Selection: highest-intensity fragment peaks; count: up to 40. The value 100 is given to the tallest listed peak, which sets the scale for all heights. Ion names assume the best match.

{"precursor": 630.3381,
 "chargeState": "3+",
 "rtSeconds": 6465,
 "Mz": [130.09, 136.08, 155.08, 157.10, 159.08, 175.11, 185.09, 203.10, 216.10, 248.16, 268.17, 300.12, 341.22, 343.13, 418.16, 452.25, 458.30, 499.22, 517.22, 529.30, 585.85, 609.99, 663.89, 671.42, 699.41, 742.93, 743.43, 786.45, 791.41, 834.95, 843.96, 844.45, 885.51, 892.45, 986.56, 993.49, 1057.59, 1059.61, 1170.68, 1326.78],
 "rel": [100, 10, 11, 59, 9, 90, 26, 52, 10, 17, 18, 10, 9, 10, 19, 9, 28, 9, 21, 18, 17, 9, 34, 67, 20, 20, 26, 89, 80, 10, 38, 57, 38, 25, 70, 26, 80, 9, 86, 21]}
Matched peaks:
y2 +TK: 248.16
y4 +PI: 458.30
y6 +GR: 671.42
y7 +D: 786.45
y8 +V: 885.51
y9 +T: 986.56
y10 +A: 1057.59
y10 2+: 529.30
y11 +L: 1170.68
y11 2+: 585.85
y13 +GV: 1326.78
y13 2+: 663.89
y14 2+ +A: 699.41
y15 2+ +S: 742.93
y17 2+ +DS: 843.96
b2 +TT: 203.10
y1-NH3: 130.09
y17-H2O 2+: 834.95
b2-H2O: 185.09
b3-H2O: 300.12
a2: 175.11
int(GV): 157.10
int(SA): 159.08
int(SAG): 216.10
int(AGVL): 341.22
y15 2+ isotope: 743.43
y17 2+ isotope: 844.45
Sequence: TTDSSAGVLATVDGRPITK
Match probability: 0.99
PTMs: none; Chemical formula: C79H137N23O30; Calculated monoisotopic mass: 1887.9902 Da; Matched intensity: 81%; Protein match: Putative peptidyl-prolyl cis-trans isomerase HP_0175 (HP_0175, P56112); Position in protein: 37-55; Residues whose order the peaks leave open: D3-S4, G7-V8, G14-R15, P16-I17, T18-K19

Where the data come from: Experimental condition: organism: Helicobacter pylori. Protein digestion was performed with trypsin.